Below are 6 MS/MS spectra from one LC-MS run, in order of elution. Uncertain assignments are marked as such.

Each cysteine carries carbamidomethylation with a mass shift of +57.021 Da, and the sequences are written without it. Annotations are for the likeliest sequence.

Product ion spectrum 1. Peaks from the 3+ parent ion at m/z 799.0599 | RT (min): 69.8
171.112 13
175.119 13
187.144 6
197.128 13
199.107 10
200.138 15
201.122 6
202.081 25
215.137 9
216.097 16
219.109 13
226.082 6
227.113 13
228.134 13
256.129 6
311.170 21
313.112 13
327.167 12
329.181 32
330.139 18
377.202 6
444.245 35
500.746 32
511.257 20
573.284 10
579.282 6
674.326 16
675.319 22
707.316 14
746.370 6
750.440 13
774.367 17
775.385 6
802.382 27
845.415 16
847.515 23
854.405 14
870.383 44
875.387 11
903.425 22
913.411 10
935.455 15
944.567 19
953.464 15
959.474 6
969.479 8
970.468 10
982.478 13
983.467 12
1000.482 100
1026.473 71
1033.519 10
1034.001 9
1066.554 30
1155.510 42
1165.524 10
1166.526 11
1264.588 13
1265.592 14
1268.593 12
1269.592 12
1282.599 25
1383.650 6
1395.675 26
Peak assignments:
227.113: y(2)
511.257: y(5)
674.326: y(6)
802.382: y(8)
903.425: y(9)
1000.482: y(10)
500.746: y(10)++
1033.519: y(21)++
202.081: b(2)
330.139: b(3)
1282.599: b(13)
1395.675: b(14)
219.109: y(4)-NH3++
982.478: y(10)-H2O
983.467: y(10)-NH3
313.112: b(3)-NH3
1165.524: b(12)-H2O
1264.588: b(13)-H2O
1265.592: b(13)-NH3
1026.473: b(21)-H2O++
171.112: int AV
199.107: int PT
200.138: int QV-CO
201.122: int TV
228.134: int QV
256.129: int PTG
327.167: int PTGA
1166.526: b(12)-H2O 13C
Candidate: SNQPSSAVHSSTVIPTGAYGQVAH (prob. 0.90)
Theoretical neutral mass: 2394.1564 Da
Mass error: +0.6 ppm
Share of listed intensity explained: 51%
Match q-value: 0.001

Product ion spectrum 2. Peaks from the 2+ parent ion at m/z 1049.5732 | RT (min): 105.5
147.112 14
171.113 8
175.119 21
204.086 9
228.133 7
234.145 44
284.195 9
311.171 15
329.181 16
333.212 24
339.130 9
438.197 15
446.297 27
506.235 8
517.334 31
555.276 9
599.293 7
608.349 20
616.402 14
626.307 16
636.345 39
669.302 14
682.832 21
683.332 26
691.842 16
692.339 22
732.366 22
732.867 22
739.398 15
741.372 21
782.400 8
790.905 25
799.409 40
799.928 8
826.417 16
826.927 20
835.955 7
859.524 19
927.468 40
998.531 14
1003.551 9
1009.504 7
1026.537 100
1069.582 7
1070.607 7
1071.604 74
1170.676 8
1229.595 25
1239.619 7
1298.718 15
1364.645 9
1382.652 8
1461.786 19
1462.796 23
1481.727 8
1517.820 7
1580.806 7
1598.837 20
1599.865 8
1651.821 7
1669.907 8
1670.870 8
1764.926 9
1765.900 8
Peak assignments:
147.112: y(1)
234.145: y(2)
333.212: y(3)
446.297: y(4)
517.334: y(5)
616.402: y(6)
859.524: y(9)
1071.604: y(11)
1170.676: y(12)
1298.718: y(13)
1461.786: y(14)
1598.837: y(15)
799.928: y(15)++
228.133: b(2)
329.181: b(3)
636.345: b(6)
799.409: b(7)
927.468: b(8)
1026.537: b(9)
691.842: b(13)++
1481.727: b(14)
741.372: b(14)++
1580.806: b(15)
790.905: b(15)++
826.417: b(16)++
1764.926: b(17)
826.927: y(16)-NH3++
311.171: b(3)-H2O
1009.504: b(9)-NH3
1364.645: b(13)-H2O
682.832: b(13)-H2O++
683.332: b(13)-NH3++
732.366: b(14)-H2O++
732.867: b(14)-NH3++
782.400: b(15)-NH3++
608.349: a(6)
171.113: int VA
284.195: int VAL
555.276: int PDGSVV
692.339: b(13)++ 13C
1462.796: y(14) 13C
Candidate: LNTVAHYQVPDGSVVALVSK selected as M+1 (prob. 0.99)
Theoretical neutral mass: 2096.1266 Da
Share of listed intensity explained: 79%
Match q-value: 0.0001

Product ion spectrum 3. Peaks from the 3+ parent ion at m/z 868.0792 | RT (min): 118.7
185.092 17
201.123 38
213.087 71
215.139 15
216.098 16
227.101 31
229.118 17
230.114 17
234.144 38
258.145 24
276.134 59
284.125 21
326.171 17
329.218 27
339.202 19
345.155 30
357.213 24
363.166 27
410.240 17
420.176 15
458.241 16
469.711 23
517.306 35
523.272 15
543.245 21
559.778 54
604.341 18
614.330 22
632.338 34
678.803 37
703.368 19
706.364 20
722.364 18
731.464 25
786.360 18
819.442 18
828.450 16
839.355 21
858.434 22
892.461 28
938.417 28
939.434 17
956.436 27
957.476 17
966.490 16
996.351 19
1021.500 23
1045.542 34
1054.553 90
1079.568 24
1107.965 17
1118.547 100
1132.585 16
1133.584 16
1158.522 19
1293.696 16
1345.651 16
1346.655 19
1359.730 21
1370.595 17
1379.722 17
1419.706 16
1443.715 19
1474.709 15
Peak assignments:
517.306: y(5)
632.338: y(6)
892.461: y(8)
1021.500: y(9)
1118.547: y(10)
559.778: y(10)++
1346.655: y(12)
1443.715: y(13)
722.364: y(13)++
956.436: b(8)
1158.522: b(10)
1370.595: b(12)
614.330: y(6)-H2O
1054.553: y(10)-CH4SO
1379.722: y(13)-CH4SO
284.125: b(4)-NH3++
839.355: b(7)-H2O
420.176: b(7)-H2O++
938.417: b(8)-H2O
469.711: b(8)-H2O++
230.114: int AGT
258.145: int GTV
326.171: int PDL
Candidate: EYYKN[+0.9840]GTVMAPDLPEM[+15.9949]LDLAGTR selected as M+1 (prob. 0.85)
Theoretical neutral mass: 2600.2138 Da
Share of listed intensity explained: 42%

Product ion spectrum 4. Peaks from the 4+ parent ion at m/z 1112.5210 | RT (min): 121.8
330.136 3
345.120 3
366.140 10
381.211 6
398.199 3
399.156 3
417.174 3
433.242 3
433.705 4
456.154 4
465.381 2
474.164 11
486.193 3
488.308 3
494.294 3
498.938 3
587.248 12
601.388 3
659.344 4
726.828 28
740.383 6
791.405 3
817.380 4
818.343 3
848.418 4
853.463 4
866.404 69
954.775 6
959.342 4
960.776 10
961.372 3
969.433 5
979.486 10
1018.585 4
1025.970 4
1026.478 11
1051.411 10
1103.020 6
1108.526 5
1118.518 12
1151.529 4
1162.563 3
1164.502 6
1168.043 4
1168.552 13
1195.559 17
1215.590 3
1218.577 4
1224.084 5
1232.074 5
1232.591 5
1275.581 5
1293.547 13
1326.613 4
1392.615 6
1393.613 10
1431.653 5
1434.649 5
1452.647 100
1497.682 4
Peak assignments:
381.211: y(3)
494.294: y(4)
866.404: y(7)
433.705: y(7)++
979.486: y(8)
1108.526: y(9)
1195.559: y(10)
1452.647: y(12)
726.828: y(12)++
1051.411: b(9)
1164.502: b(10)
1293.547: b(11)
1392.615: b(12)
969.433: b(17)++
1025.970: b(18)++
1118.518: b(20)++
1168.043: b(21)++
1232.074: b(22)++
1275.581: b(23)++
1431.653: b(27)-NH3++
345.120: int PCS
474.164: int PCSE
587.248: int PCSEL
1026.478: b(18)++ 13C
1168.552: b(21)++ 13C
1393.613: b(12) 13C
Candidate: DDSPKEYTDLEVSNKSEIANVQSGANSLPCSELPCDLSFK selected as M+3 (prob. 0.85)
Theoretical neutral mass: 4443.0370 Da
Share of listed intensity explained: 73%
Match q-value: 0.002

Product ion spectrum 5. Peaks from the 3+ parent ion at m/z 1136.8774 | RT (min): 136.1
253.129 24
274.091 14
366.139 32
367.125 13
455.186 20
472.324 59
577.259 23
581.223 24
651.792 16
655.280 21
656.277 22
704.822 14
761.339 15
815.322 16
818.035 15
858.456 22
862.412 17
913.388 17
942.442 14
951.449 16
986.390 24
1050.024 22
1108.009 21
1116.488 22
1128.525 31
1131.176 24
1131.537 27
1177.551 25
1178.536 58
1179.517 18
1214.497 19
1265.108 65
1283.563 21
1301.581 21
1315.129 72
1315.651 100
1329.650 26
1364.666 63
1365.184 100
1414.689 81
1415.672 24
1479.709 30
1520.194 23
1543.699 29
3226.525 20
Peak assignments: no assignments
Candidate: no reliable match

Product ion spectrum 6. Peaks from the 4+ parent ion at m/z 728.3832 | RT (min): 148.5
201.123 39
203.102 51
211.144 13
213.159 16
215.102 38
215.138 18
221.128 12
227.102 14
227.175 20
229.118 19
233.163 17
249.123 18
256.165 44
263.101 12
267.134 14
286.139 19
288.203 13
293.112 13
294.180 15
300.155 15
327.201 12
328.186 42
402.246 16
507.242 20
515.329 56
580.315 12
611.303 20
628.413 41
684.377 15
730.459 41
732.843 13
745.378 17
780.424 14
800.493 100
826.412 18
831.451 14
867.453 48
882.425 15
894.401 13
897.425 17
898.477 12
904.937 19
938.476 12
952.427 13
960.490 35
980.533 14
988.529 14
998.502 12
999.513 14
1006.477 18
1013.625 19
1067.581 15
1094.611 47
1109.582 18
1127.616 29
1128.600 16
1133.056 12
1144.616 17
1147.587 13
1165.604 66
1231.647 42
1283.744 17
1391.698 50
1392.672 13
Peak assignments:
402.246: y(3)
515.329: y(4)
628.413: y(5)
800.493: y(7)
1144.616: y(21)++
831.451: y(23)+++
203.102: b(2)
1006.477: b(19)++
1133.056: b(22)-H2O++
256.165: int IAA
Candidate: TTESGFTPLHIAAHYGN[+0.9840]VNVATLLLNR (prob. 0.25)

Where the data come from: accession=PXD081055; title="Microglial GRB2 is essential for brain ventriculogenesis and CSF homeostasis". The sample analysed here came from Mus musculus. Conditions of this sample: material: whole brain; genotype: microglia-specific Grb2 knockout (Cx3cr1-Cre Grb2 fl/fl); health: hydrocephalus. The digesting enzyme was trypsin. Acquisition: HCD on Q Exactive Plus.